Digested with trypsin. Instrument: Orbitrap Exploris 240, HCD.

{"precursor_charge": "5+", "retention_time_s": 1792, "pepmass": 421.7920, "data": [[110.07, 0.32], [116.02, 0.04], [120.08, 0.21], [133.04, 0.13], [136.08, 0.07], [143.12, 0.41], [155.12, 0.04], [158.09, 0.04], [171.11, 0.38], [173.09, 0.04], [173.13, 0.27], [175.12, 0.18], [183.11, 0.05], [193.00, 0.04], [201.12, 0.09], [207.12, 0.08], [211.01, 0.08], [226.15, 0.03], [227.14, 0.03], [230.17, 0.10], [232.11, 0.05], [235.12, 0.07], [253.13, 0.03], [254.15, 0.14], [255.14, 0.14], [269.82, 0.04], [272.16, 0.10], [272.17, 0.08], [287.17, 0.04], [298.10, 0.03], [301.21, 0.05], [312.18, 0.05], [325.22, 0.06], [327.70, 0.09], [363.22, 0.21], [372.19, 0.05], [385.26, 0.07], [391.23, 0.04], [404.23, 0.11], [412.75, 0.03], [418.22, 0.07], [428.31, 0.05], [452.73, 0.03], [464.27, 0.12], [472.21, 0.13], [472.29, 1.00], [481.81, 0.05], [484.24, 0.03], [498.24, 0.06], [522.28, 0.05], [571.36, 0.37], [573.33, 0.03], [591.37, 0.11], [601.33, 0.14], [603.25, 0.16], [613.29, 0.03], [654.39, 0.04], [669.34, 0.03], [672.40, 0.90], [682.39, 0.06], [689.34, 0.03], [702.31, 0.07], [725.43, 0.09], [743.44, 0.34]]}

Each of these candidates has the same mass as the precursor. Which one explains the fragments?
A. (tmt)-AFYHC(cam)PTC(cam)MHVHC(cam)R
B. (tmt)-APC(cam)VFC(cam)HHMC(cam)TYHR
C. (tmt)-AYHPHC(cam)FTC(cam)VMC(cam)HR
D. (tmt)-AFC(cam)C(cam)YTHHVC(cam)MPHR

Chosen: C ((tmt)-AYHPHC(cam)FTC(cam)VMC(cam)HR). Matched ions (b and y): 3 for A, 3 for B, 10 for C and 3 for D.

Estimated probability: 99%
Assigned peaks:
110.07 Imm-H
120.08 Imm-F
133.04 Imm-C(cam)
136.08 Imm-Y
158.09 y1-NH3
175.12 y1
230.17 whole tag
301.21 b1
312.18 y2
418.22 b5²⁺
464.27 b2
472.21 y3
498.24 b6²⁺
573.33 a3
601.33 b3
603.25 y4
613.29 b8-H2O²⁺
702.31 y5